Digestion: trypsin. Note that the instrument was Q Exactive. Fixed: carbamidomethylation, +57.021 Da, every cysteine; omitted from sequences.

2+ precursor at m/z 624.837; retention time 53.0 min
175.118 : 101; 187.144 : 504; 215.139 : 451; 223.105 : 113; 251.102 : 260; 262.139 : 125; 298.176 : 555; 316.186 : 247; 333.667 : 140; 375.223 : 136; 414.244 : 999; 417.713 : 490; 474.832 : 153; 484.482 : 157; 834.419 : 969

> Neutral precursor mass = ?
1247.659 Da, i.e. (m/z − 1.00728) × 2.

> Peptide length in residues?
A total of 12 residues.

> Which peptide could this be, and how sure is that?
1. TLTVPAHDPAAR - 98%

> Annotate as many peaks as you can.
y1 (175.118) | y4 (414.244) | y6(2+) (333.667) | y8 (834.419) | y8(2+) (417.713) | b2 (215.139) | b3 (316.186) | b3-H2O (298.176) | a2 (187.144)

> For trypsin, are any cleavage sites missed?
Missed cleavages: none.

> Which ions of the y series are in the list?
y1, y4, y6 and y8.